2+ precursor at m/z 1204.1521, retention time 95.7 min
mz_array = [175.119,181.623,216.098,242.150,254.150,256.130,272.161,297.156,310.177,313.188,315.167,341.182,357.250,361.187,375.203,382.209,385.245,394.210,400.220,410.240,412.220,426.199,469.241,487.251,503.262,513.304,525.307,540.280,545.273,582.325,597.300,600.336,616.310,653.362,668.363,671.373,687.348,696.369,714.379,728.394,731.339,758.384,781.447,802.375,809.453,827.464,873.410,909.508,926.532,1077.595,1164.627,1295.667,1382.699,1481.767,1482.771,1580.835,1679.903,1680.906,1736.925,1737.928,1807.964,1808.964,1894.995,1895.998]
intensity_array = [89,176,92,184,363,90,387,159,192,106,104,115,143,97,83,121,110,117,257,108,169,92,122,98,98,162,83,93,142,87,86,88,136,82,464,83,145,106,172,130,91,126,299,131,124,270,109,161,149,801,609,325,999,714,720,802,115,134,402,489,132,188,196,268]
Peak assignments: [(310.177, "y2"), (668.363, "y6"), (781.447, "y7"), (909.508, "y8"), (1077.595, "y10"), (1164.627, "y11"), (1295.667, "y12"), (1382.699, "y13"), (1481.767, "y14"), (1580.835, "y15"), (1679.903, "y16"), (1736.925, "y17"), (1807.964, "y18"), (1894.995, "y19"), (272.161, "b3"), (385.245, "b4"), (513.304, "b5"), (600.336, "b6"), (671.373, "b7"), (728.394, "b8"), (827.464, "b9"), (926.532, "b10"), (254.150, "b3-H2O"), (582.325, "b6-H2O"), (653.362, "b7-H2O"), (809.453, "b9-H2O"), (357.250, "a4"), (216.098, "internal QS"), (242.150, "internal LQ"), (256.130, "internal SPA"), (297.156, "internal PAQ"), (313.188, "internal ALQ"), (315.167, "internal SAGV"), (400.220, "internal SALQ"), (410.240, "internal PAQL"), (1482.771, "y14 13C"), (1680.906, "y16 13C"), (1737.928, "y17 13C"), (1808.964, "y18 13C"), (1895.998, "y19 13C")]
Peptide candidates:
1) ISALQSAGVVVSMSPAQLGSTIYK (confidence 0.99)
Formula: C106H179N27O34S
Precursor error: +2.8 ppm
Share of listed intensity explained: 80%
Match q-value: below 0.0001
Protein match: Succinate--CoA ligase [ADP/GDP-forming] subunit alpha, mitochondrial (Suclg1, A0A8C2LLF2)
Species: Cricetulus griseus

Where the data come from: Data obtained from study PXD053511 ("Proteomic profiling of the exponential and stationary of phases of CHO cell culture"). Sample source (organism): Cricetulus griseus. Sample details: strain: CHO-K1GS (non-antibody producing); material: cell pellet; medium: CD FortiCHO with 4 mM L-glutamine; treatment: cycloheximide before harvest; dose: 100 µg/ml for 5 min; time: 96 h (exponential phase). Digestion enzyme: trypsin. These are HCD spectra acquired on Orbitrap Eclipse.